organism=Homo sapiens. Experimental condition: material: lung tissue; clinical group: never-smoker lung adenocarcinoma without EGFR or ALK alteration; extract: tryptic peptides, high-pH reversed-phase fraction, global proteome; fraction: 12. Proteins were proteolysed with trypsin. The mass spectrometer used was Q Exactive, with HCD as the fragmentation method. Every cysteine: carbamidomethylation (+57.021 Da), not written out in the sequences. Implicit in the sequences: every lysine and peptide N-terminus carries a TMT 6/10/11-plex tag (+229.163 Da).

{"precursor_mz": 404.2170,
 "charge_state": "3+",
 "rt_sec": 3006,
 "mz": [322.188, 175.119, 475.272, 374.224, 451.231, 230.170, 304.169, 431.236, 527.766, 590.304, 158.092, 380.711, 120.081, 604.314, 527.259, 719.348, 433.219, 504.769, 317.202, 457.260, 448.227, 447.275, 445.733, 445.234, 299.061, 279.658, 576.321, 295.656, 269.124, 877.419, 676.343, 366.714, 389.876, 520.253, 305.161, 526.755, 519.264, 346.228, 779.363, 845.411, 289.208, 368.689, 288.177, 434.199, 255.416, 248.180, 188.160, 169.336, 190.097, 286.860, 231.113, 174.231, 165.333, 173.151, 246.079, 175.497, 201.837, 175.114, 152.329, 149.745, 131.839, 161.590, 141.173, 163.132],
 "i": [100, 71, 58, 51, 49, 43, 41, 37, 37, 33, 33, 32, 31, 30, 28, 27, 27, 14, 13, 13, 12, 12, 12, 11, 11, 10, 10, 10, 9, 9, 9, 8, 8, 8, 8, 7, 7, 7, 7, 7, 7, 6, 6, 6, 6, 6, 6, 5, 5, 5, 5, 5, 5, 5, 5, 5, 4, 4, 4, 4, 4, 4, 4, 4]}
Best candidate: SGTEREFR
Assignment confidence: high
Modified residues: only the fixed ones; Chemical formula: C48[13C]4H84N15[15N]O17; Calculated mass: 1209.6305 Da; Matched intensity: 70%; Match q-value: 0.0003; Taxon: Homo sapiens; Neutral mass: 1209.629 Da
What each peak is:
y2: 322.188
y1: 175.119
b3: 475.272
b2: 374.224
y3: 451.231
tag ion: 230.170
y4^2+: 304.169
y4-NH3: 590.304
y1-NH3: 158.092
b5^2+: 380.711
immonium F: 120.081
b4: 604.314
y5-NH3: 719.348
y3-H2O: 433.219
b1: 317.202
b3-H2O: 457.260
a3: 447.275
b6^2+ M+1: 445.733
b6^2+: 445.234
a4: 576.321
y4-NH3^2+: 295.656
y7-NH3: 877.419
y2-NH3: 305.161
a2: 346.228
a1: 289.208
y5^2+: 368.689
y3-NH3: 434.199